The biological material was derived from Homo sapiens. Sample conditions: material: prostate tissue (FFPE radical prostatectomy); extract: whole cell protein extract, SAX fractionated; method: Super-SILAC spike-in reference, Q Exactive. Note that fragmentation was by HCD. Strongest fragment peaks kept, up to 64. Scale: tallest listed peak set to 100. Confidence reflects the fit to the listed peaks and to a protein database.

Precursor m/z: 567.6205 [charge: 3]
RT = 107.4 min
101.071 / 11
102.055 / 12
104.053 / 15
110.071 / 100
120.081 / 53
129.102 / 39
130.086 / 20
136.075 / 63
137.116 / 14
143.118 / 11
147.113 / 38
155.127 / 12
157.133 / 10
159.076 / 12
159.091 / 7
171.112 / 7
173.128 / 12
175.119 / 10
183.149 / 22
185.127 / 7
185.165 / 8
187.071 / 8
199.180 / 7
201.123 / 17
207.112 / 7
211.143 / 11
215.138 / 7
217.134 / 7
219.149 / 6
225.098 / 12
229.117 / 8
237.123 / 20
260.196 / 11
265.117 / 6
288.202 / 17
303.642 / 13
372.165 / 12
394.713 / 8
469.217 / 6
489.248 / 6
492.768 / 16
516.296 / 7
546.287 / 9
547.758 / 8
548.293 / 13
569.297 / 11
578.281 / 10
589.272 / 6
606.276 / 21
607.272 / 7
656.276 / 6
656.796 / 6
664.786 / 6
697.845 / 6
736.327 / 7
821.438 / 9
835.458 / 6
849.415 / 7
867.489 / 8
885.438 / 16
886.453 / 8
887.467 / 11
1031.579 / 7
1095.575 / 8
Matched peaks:
mz,ion
147.113,y1 +K
260.196,y2 +L
885.438,y7
1095.575,y9 +PL
548.293,y9^2
225.098,b2 +HS
372.165,b3 +F
469.217,b4 +P
606.276,b5 +H
303.642,b5^2
547.758,b9^2
664.786,b11^2 +M(+15.99)S
129.102,y1-18
130.086,y1-17
821.438,y7-64
1031.579,y9-64
578.281,a5
546.287,p-64^3
173.128,SL-28 internal
183.149,PL-28 internal
201.123,SL internal
211.143,PL internal
104.053,immonium M
110.071,immonium H
120.081,immonium F
136.075,immonium Y
Best candidate: HSFPHPLYDM(+15.99)SLLK
Match probability: 99%
Modifications: oxidation on M10 | Elemental formula: C79H117N19O21S | Monoisotopic mass: 1699.8392 Da | Error: +0.3 ppm | Explained intensity: 62% | Bonds covered: 9 of 13 | Protein match: Prostate-specific antigen (KLK3, P07288) | Protein positions: 94-107 | Taxon: Homo sapiens | Observed mass: 1699.840 Da | Residues whose order the peaks leave open: H1-S2, P6-L7, Y8-D9, M10-S11